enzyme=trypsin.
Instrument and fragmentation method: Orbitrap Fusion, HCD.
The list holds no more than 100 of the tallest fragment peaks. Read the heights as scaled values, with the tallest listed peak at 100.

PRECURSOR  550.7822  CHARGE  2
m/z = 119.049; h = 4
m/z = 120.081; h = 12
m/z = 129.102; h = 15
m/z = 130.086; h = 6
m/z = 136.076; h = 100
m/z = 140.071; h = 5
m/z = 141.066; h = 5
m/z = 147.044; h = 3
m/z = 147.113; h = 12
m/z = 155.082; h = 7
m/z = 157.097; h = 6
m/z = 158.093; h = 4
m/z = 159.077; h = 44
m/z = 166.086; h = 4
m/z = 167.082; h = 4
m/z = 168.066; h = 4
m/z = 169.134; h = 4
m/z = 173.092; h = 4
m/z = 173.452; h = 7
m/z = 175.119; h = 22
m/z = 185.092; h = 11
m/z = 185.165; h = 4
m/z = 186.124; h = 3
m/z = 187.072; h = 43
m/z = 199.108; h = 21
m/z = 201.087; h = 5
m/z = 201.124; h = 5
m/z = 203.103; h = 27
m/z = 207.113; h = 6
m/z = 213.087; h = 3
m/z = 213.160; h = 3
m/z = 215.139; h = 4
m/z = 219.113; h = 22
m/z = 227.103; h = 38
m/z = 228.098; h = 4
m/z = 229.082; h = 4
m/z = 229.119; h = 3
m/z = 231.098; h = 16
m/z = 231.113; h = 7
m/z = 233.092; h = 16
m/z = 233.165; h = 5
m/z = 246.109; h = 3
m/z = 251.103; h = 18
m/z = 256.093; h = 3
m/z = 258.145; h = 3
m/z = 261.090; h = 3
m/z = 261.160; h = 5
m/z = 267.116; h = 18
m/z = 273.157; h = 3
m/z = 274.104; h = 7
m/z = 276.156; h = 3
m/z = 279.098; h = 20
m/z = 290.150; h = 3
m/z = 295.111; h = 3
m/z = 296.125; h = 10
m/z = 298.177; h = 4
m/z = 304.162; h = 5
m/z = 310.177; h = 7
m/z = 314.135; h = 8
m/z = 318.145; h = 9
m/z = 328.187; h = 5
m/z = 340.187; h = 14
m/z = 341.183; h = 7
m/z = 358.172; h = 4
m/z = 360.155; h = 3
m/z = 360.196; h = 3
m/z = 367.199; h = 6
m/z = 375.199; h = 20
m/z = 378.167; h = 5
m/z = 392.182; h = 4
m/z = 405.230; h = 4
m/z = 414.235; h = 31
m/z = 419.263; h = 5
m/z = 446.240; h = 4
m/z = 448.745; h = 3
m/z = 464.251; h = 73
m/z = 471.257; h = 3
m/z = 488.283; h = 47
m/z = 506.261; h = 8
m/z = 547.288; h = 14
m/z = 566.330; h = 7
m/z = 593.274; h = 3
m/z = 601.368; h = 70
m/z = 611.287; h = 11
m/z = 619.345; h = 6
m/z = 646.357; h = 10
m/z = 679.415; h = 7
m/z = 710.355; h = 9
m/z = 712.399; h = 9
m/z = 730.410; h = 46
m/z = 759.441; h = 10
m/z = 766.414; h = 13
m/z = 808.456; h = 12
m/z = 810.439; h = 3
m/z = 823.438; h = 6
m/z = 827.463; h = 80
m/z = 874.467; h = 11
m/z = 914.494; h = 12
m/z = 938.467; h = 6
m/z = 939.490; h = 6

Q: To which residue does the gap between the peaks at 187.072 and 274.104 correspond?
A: That is a gap of 87.032, so it matches serine (S) (residue mass 87.032).

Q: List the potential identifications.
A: DASPEILAER [high, 99%]

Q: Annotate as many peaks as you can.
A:
| m/z | ion |
|---|---|
| 175.119 | y1 |
| 304.162 | y2 |
| 375.199 | y3 |
| 488.283 | y4 |
| 601.368 | y5 |
| 730.410 | y6 |
| 827.463 | y7 |
| 414.235 | y7^2 |
| 914.494 | y8 |
| 187.072 | b2 |
| 274.104 | b3 |
| 158.093 | y1-NH3 |
| 358.172 | y3-NH3 |
| 471.257 | y4-NH3 |
| 712.399 | y6-H2O |
| 810.439 | y7-NH3 |
| 405.230 | y7-H2O^2 |
| 448.745 | y8-H2O^2 |
| 256.093 | b3-H2O |
| 159.077 | a2 |
| 246.109 | a3 |
| 296.125 | int(SPE-H2O) |
| 314.135 | int(SPE) |
| 340.187 | int(PEI) |
Likely interfering peptide: YDIVM[Oxidation]PGYK (2+), giving y1 147.113, b2 279.098, y2 310.177, y3 367.199, b3 392.182, y4 464.251, y5 611.287, y6 710.355, y7 823.438, y8 938.467